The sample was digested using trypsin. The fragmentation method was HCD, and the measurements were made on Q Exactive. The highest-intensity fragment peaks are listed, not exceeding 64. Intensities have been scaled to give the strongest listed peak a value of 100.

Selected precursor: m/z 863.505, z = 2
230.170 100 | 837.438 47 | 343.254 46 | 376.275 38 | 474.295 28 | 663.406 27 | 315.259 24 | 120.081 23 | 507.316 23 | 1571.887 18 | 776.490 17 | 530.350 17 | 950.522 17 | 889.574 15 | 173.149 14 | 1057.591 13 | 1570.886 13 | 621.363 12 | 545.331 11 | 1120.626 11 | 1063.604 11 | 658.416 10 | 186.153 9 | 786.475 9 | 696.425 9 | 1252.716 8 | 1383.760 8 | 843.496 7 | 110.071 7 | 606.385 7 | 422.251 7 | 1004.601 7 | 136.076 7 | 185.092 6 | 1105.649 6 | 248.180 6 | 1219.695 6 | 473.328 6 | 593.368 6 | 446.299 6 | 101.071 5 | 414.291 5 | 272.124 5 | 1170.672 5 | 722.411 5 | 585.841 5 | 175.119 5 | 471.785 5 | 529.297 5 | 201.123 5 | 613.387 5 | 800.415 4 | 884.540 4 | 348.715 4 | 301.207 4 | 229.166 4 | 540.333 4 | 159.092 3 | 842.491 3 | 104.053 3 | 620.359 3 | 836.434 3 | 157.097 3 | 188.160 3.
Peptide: (tmt)-LMFTDILGVMK(tmt) (confidence 99%)
Modifications: a TMT 6/10/11-plex tag on the N-terminus and a TMT 6/10/11-plex tag on K11
Elemental formula: C74[13C]8H138N14[15N]2O19S2
Calculated monoisotopic mass: 1724.9975 Da
Cleavages seen: 10 of 10
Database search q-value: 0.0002
What each peak is:
230.170 100 "whole tag" | 837.438 47 "b5" | 343.254 46 "b1" | 376.275 38 "y1" | 474.295 28 "b2" | 663.406 27 "y4" | 315.259 24 "a1" | 120.081 23 "immonium F" | 507.316 23 "y2" | 1571.887 18 "?" | 776.490 17 "y5" | 530.350 17 "?" | 950.522 17 "b6" | 889.574 15 "y6" | 173.149 14 "?" | 1057.591 13 "?" | 1570.886 13 "?" | 621.363 12 "b3" | 545.331 11 "?" | 1120.626 11 "b8" | 1063.604 11 "b7" | 658.416 10 "?" | 186.153 9 "?" | 786.475 9 "?" | 696.425 9 "?" | 1252.716 8 "y9" | 1383.760 8 "y10" | 843.496 7 "?" | 110.071 7 "?" | 606.385 7 "y3" | 422.251 7 "?" | 1004.601 7 "y7" | 136.076 7 "?" | 185.092 6 "?" | 1105.649 6 "y8" | 248.180 6 "?" | 1219.695 6 "b9" | 473.328 6 "?" | 593.368 6 "a3" | 446.299 6 "a2" | 101.071 5 "?" | 414.291 5 "?" | 272.124 5 "?" | 1170.672 5 "?" | 722.411 5 "b4" | 585.841 5 "?" | 175.119 5 "?" | 471.785 5 "?" | 529.297 5 "?" | 201.123 5 "?" | 613.387 5 "?" | 800.415 4 "?" | 884.540 4 "?" | 348.715 4 "?" | 301.207 4 "?" | 229.166 4 "?" | 540.333 4 "?" | 159.092 3 "?" | 842.491 3 "?" | 104.053 3 "immonium M" | 620.359 3 "?" | 836.434 3 "?" | 157.097 3 "int. GV" | 188.160 3 "?".